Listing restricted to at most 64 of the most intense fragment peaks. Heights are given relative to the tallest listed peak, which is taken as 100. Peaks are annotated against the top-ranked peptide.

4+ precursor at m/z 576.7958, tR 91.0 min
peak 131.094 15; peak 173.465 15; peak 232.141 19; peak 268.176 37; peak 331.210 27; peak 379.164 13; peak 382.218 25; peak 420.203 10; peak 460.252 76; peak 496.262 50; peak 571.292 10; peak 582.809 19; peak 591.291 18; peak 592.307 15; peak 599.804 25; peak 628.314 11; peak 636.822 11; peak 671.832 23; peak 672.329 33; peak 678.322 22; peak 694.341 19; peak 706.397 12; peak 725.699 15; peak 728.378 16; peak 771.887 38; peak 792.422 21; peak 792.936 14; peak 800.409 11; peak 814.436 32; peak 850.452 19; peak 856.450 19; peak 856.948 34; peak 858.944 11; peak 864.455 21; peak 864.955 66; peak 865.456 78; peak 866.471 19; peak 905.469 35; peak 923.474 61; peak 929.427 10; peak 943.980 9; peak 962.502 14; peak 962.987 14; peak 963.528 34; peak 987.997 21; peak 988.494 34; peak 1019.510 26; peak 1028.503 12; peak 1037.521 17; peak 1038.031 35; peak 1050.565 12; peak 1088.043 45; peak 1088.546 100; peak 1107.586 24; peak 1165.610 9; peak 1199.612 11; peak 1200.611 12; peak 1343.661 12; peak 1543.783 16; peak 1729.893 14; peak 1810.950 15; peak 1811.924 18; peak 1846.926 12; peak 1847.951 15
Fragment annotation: z1 at 131.09, z2 at 232.14, c2 at 268.18, z3 at 331.21, c4 at 382.22, z4 at 460.25, c5 at 496.26, z10^2+ at 571.29, c13^2+ at 582.81, z5 at 591.29, z11^2+ at 599.80, z12^2+ at 628.31, z13^2+ at 671.83, z13^2+ isotope at 672.33, z6 at 678.32, y6 at 694.34, c7 at 706.40, c22^3+ at 725.70, z14^2+ at 728.38, z15^2+ at 771.89, z16^2+ at 800.41, c17^2+ at 814.44, c9 at 850.45, z18^2+ at 905.47, c19^2+ at 923.47, z8 at 929.43, c10 at 963.53, c20^2+ at 988.00, c20^2+ isotope at 988.49, z21^2+ at 1019.51, z9 at 1028.50, c21^2+ at 1037.52, c21^2+ isotope at 1038.03, c11 at 1050.57, c22^2+ at 1088.04, c22^2+ isotope at 1088.55, c12 at 1107.59, z11+H at 1199.61, z11+H isotope at 1200.61, z13+H at 1343.66, z15+H at 1543.78
Best match: LHGGNLPGSLSGGIVHNSMEVTK (fairly confident, 90%)
Mods: none
Formula: C98H162N30O32S
Precursor error: -6.6 ppm
Intensity explained: 70%
Bonds covered: 18 of 22
Source protein: Rap1 GTPase-activating protein 2 (Rap1gap2, Q5SVL6)
Organism: Mus musculus
Residues whose order the peaks leave open: L1-H2, L6-P7, H16-N17

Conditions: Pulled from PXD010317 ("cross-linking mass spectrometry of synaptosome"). Sample: Mus musculus. Recorded for this sample: run type: fraction series; strain: C57BL/6; material: hippocampus; extract: synaptosome fraction; treatment: DSSO cross-linking; fraction: SCX fraction 18. The proteins underwent trypsin digestion. The instrument was LTQ Orbitrap Elite, and the fragmentation method was ETD.